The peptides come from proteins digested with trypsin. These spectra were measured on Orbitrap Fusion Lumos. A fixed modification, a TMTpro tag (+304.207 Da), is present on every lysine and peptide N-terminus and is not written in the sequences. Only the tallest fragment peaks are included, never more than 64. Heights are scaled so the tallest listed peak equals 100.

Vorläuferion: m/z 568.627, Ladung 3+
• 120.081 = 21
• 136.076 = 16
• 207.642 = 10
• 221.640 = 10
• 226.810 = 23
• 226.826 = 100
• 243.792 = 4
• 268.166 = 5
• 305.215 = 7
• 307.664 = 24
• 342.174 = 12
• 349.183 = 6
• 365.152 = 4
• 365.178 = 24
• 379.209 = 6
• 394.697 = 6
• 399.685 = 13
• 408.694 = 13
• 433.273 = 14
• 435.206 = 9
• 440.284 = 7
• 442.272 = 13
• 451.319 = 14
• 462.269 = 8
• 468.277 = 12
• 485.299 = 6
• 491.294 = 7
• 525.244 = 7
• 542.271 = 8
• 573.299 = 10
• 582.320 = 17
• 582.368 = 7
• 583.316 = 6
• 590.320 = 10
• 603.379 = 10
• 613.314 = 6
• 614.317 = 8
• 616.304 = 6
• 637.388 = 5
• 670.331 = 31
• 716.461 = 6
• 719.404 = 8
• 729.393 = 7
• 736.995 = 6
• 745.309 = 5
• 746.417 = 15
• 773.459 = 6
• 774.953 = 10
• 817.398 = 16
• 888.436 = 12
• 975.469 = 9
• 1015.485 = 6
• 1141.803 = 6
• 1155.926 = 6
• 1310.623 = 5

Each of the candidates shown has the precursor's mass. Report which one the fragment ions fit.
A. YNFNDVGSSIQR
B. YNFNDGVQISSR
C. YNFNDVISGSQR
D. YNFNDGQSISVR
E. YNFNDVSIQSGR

The answer is B.

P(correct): 99%
What each peak is: {"120.081": "imm(F)", "582.320": "b2", "136.076": "imm(Y)", "746.417": "y7", "468.277": "b1", "590.320": "y5", "573.299": "y5-NH3", "975.469": "y9", "462.269": "y4", "305.215": "intact tag", "729.393": "b3", "440.284": "a1", "349.183": "y3", "1015.485": "b6"}